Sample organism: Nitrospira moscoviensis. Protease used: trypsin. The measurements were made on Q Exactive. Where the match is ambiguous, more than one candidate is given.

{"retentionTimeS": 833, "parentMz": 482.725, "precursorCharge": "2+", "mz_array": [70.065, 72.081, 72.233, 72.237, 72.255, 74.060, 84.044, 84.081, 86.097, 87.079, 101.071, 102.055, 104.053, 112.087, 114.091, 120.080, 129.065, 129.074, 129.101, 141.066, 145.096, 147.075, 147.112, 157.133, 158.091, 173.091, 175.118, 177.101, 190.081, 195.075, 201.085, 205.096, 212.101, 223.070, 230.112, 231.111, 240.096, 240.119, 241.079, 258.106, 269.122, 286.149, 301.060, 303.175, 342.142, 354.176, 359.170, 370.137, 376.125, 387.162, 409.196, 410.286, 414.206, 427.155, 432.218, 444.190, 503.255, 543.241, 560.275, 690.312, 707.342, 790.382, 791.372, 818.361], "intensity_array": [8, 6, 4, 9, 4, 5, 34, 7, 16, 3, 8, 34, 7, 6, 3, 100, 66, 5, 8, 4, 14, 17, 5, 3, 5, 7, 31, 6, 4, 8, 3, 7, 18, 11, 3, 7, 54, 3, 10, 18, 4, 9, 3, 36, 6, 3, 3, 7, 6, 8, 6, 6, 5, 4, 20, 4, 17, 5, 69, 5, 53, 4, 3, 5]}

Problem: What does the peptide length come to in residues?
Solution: Residue count: 8.

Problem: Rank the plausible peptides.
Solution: EQFGAEQR
Estimated confidence: 99%

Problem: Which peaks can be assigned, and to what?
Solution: [(84.044, "immonium E-H2O"), (101.071, "immonium Q"), (102.055, "a1"), (112.087, "immonium R-NH3"), (120.080, "immonium F"), (129.065, "int. GA"), (158.091, "y1-NH3"), (173.091, "int. AE-CO"), (175.118, "y1"), (177.101, "int. FG-CO"), (201.085, "int. AE"), (205.096, "int. FG"), (230.112, "a2"), (240.096, "b2-H2O"), (241.079, "b2-NH3"), (258.106, "b2"), (286.149, "y2-NH3"), (303.175, "y2"), (354.176, "y6++"), (387.162, "b3-H2O"), (409.196, "y7-H2O++"), (414.206, "y3-H2O"), (432.218, "y3"), (444.190, "b4-H2O"), (503.255, "y4"), (560.275, "y5"), (690.312, "y6-NH3"), (707.342, "y6")]

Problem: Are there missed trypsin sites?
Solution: No missed sites.

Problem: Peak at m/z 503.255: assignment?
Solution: The signal at m/z 503.255 corresponds to y4, namely the last 4 residues (AEQR), charge 1+.